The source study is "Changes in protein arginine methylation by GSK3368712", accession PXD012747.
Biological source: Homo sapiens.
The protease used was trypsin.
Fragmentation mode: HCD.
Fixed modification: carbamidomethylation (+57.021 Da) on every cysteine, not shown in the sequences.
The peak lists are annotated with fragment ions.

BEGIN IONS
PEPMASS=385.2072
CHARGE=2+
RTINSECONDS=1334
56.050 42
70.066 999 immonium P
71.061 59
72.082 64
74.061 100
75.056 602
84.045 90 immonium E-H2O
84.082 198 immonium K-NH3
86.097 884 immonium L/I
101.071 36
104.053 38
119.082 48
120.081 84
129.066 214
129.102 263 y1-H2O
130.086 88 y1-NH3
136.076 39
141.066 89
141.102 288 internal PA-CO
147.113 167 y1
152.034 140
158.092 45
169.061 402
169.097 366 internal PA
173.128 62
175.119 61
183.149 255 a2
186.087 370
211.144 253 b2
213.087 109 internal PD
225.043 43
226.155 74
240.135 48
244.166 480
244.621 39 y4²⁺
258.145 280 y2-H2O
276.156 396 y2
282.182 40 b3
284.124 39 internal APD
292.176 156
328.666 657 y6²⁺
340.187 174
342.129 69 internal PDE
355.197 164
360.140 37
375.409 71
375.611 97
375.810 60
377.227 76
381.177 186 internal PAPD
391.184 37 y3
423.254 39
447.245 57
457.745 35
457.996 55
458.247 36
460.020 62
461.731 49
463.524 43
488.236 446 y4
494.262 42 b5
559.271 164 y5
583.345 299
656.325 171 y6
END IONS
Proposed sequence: LPAPDEK
How sure: 0.99
Calculated mass: 768.4018 Da | Intensity explained: 58% | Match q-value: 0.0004 | Source protein: Glycogen phosphorylase, muscle form (PYGM, P00489) | Residues whose order the peaks leave open: none